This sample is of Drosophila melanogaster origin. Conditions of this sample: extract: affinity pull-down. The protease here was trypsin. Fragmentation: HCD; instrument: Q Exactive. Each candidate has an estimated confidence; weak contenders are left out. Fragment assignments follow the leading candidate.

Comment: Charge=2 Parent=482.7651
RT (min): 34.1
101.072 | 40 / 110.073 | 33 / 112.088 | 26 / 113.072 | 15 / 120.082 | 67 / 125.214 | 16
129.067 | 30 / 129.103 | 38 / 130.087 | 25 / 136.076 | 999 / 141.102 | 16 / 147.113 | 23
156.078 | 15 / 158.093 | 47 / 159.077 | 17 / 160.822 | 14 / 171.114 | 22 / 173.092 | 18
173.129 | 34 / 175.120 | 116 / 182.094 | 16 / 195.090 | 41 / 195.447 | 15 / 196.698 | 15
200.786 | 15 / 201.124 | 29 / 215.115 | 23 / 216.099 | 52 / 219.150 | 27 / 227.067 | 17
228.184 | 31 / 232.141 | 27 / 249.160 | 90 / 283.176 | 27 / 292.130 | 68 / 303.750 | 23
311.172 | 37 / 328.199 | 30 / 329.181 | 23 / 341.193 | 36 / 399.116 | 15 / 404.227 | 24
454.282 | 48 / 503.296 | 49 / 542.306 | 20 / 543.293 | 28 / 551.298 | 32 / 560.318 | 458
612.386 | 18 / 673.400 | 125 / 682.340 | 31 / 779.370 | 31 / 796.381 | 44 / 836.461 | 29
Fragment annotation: {"175.120": "y1 +R", "232.141": "y2 +G", "503.296": "y5 +GTL", "560.318": "y6 +G", "673.400": "y7 +I", "836.461": "y8 +Y", "129.067": "b2 +GA", "292.130": "b3 +Y", "158.093": "y1-NH3", "215.115": "y2-NH3", "328.199": "y3-NH3", "542.306": "y6-H2O", "543.293": "y6-NH3", "101.072": "a2", "159.077": "GT internal", "171.114": "IG internal", "216.099": "GGT internal", "329.181": "IGGT internal", "112.088": "immonium R-NH3", "136.076": "immonium Y"}
Candidate: GAYIGGTLGR
ID confidence: high
Modified residues: none
Elemental formula: C42H69N13O13
Intensity explained: 70%
Bonds covered: 6 of 9
Observed mass: 963.516 Da